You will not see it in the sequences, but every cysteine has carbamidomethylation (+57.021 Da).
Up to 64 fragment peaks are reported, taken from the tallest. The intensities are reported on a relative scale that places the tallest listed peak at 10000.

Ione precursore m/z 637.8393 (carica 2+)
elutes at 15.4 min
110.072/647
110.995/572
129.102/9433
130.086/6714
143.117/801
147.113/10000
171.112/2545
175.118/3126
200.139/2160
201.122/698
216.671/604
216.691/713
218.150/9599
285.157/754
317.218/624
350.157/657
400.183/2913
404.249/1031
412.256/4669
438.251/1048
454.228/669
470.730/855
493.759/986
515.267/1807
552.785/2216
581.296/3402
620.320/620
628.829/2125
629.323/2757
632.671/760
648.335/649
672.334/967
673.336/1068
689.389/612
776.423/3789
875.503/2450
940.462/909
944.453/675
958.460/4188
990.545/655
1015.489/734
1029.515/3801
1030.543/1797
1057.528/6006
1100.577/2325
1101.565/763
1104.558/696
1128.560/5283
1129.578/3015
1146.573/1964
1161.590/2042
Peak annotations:
mz,ion
147.113,y1 +K
218.150,y2 +A
317.218,y3 +V
404.249,y4 +S
689.389,y6 +RE
776.423,y7 +S
875.503,y8 +V
438.251,y8^2+
1104.558,y10 +ND
552.785,y10^2+
1161.590,y11 +G
581.296,y11^2+
171.112,b2 +LG
285.157,b3 +N
400.183,b4 +D
958.460,b9
1057.528,b10 +V
1128.560,b11 +A
129.102,y1-H2O
130.086,y1-NH3
200.139,y2-H2O
201.122,y2-NH3
470.730,b9-H2O^2+
143.117,a2
628.829,p-H2O^2+
629.323,p-NH3^2+
Candidate: LGNDVSRESVAK
Match confidence: 99%
Not ruled out: none found
Calculated mass: 1273.6626 Da
Precursor mass error: +1.1 ppm
Backbone bonds with an ion: 10 of 11
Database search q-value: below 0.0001
Protein's organism: Frankia alni
Stretches of unproven order: R7-E8

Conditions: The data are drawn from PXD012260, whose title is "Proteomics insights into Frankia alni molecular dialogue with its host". The material is from Frankia alni ACN14a. Conditions of this sample: strain: ACN14a. Digest: trypsin. Note that the instrument was Q Exactive.